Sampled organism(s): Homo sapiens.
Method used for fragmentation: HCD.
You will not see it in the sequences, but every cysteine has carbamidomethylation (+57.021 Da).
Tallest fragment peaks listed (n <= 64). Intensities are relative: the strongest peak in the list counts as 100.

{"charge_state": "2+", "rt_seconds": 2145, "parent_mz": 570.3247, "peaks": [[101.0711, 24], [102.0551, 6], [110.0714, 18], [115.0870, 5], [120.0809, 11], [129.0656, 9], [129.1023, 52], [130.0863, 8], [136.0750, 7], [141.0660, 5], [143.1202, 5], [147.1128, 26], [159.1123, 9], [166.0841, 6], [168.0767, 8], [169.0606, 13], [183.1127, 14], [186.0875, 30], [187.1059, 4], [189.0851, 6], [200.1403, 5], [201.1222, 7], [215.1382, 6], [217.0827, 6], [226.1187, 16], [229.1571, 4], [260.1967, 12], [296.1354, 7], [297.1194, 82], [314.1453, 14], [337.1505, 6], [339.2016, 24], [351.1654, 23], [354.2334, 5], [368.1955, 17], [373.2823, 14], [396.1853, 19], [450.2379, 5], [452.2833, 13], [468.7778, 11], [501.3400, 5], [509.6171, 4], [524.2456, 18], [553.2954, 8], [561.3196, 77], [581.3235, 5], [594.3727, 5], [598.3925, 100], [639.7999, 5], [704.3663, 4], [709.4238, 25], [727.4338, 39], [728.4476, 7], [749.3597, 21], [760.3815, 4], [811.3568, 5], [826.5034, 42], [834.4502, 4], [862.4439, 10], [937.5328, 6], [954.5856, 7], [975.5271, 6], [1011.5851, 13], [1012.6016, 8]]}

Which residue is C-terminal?
K, lysine.

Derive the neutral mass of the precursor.
1138.635 Da, obtained as 2 × (m/z − 1.00728).

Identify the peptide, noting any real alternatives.
1) QGQVEPQLLK | very high, 99%

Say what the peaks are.
147.1128 [y1], 260.1967 [y2], 373.2823 [y3], 501.3400 [y4], 598.3925 [y5], 727.4338 [y6], 826.5034 [y7], 1011.5851 [y9], 186.0875 [b2], 314.1453 [b3], 129.1023 [y1-H2O], 130.0863 [y1-NH3], 709.4238 [y6-H2O], 937.5328 [y8-NH3], 468.7778 [y8-H2O 2+], 168.0767 [b2-H2O], 169.0606 [b2-NH3], 296.1354 [b3-H2O], 297.1194 [b3-NH3], 396.1853 [b4-NH3], 524.2456 [b5-H2O], 749.3597 [b7-H2O], 862.4439 [b8-H2O], 975.5271 [b9-H2O], 101.0711 [a1], 561.3196 [prec-H2O 2+], 226.1187 [int PQ], 339.2016 [int PQL], 452.2833 [int PQLL], 102.0551 [E immonium]